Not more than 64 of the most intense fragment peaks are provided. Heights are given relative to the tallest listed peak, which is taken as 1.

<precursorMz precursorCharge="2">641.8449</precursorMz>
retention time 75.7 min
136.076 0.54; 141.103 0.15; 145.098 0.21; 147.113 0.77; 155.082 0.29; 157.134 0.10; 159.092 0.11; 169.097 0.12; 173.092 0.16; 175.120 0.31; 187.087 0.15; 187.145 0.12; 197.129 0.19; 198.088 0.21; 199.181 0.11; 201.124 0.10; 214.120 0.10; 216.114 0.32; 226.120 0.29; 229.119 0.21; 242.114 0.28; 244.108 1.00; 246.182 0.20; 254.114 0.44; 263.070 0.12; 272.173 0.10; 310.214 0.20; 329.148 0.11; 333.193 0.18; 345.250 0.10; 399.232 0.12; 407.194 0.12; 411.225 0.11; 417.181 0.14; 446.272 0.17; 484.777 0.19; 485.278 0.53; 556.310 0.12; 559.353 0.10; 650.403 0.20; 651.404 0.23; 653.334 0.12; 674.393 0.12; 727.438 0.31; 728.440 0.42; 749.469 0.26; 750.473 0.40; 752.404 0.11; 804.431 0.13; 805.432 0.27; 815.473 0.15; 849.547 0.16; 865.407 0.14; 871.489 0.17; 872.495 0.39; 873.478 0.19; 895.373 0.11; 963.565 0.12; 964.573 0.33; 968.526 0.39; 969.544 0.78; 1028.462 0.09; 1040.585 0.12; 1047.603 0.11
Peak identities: 147.113: y1 +K, 559.353: y5, 727.438: y7 +PA, 871.489: y9 +GS, 484.777: y10^2 +P, 244.108: b2 +GW, 201.124: y2-NH3, 216.114: a2, 226.120: int. APG, 242.114: int. PGS, 411.225: int. PALE, 159.092: imm W
Top candidate: GWAPGSPALEVAK - confident, 99%
Elemental formula: C59H91N15O17
Calculated monoisotopic mass: 1281.6717 Da
Precursor error: +2.7 ppm
Matched intensity: 26%
Backbone bonds with an ion: 6 of 12
From protein: EF-hand domain-containing protein (101737486, A0A8R1WK38)
Protein positions: 43-55
Organism: Bombyx mori
Observed mass: 1281.675 Da
Order taken from the database: G1-W2, G5-S6, P7-A8, L9-A12

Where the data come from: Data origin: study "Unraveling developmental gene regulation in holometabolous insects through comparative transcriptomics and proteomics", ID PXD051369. Sample source (organism): Bombyx mori. The sample: material: whole animal; time: pupa, day 3 post-pupation; stage: pupa. Protein digestion was performed with trypsin. The measurements used Orbitrap Exploris 480 as the mass spectrometer and HCD for fragmentation.